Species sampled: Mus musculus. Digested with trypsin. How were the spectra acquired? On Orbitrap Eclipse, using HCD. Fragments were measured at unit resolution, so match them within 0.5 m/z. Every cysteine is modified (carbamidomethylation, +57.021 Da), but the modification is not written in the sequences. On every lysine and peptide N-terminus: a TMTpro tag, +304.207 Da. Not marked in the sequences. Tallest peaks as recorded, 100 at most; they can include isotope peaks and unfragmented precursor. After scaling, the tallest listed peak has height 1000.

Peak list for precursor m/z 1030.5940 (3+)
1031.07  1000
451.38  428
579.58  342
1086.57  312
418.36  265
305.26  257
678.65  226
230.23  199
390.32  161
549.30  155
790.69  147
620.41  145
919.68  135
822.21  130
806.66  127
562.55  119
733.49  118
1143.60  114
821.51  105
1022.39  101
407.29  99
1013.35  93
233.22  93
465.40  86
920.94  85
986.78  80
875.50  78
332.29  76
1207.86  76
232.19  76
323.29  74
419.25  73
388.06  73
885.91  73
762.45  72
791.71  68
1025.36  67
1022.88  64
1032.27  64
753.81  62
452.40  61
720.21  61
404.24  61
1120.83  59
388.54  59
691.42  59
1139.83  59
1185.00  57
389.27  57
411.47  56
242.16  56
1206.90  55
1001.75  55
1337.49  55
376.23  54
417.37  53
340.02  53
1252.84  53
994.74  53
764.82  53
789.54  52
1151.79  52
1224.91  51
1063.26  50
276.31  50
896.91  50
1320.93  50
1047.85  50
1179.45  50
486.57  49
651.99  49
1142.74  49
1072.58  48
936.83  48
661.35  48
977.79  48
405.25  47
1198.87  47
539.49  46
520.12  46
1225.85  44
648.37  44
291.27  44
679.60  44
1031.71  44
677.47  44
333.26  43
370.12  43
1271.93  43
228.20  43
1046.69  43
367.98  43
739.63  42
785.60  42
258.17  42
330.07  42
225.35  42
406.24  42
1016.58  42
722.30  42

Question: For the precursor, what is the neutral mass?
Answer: A neutral mass of 3088.760 Da follows from (m/z − 1.00728) × 3.

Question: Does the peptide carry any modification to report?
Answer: No, none to report.

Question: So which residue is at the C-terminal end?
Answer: That is lysine (K).

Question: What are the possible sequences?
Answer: LMALGPIRLEQDQTTAQLQVQK 99%

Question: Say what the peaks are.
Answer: 390.32 [a1], 418.36 [b1], 419.25 [b1+i], 451.38 [y1], 452.40 [y1+i], 549.30 [b2], 579.58 [y2], 620.41 [b3], 678.65 [y3], 679.60 [y3+i], 733.49 [b4], 790.69 [b5], 791.71 [b5+i], 806.66 [y4], 821.51 [b12²⁺], 919.68 [y5], 986.78 [b15²⁺], 1022.39 [b16²⁺], 1047.85 [y6], 1086.57 [b17²⁺], 1142.74 [b18²⁺], 1179.45 [y18²⁺], 1206.90 [b19²⁺], 1252.84 [b9-NH3], 1320.93 [y9]

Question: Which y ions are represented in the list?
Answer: y1, y2, y3, y4, y5, y6, y9 and y18.

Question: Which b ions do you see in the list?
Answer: b1, b2, b3, b4, b5, b12, b15, b16, b17, b18 and b19.

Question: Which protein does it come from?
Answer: Microtubule-actin cross-linking factor 1, isoforms 6/7 (Macf1, Q69ZZ9), residues 1616 to 1637.